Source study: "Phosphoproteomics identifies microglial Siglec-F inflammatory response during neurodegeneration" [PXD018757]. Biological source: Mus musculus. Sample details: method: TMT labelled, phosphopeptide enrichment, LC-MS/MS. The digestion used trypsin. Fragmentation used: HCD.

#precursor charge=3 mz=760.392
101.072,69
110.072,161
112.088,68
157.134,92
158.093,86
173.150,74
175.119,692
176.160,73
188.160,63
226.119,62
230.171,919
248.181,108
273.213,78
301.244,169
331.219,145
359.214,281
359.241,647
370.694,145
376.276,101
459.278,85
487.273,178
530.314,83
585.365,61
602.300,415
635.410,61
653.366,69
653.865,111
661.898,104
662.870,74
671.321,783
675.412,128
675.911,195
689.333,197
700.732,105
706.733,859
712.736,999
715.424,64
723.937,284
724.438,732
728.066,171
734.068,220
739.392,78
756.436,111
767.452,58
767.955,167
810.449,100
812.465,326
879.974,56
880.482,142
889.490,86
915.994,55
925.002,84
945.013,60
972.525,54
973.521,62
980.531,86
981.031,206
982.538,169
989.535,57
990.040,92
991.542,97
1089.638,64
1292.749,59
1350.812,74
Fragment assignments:
175.119: y1
359.241: y3
812.465: y8
585.365: y9²⁺
359.214: b1
487.273: b2
602.300: b3
158.093: y1-NH3
671.321: b4-H3PO4
331.219: a1
459.278: a2
226.119: internal-PGA
101.072: Q immonium
112.088: R-NH3 immonium
230.171: cleaved tag
Peptide: [TMT6plex]-EQDS[Phospho]PPM[Oxidation]K[TMT6plex]PGALDAIR
Chance of being right: 99%
Modified residues: a TMT 6/10/11-plex tag on the N-terminus, phosphorylation on S4, oxidation on M7 and a TMT 6/10/11-plex tag on K8
Monoisotopic mass: 2278.1434 Da
Matched intensity: 39%
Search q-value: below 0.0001
Protein: Reticulon-1 (Rtn1, Q8K0T0)
Organism: Mus musculus
Residues the ladder does not order: S4-M7, P9-D13, A14-I15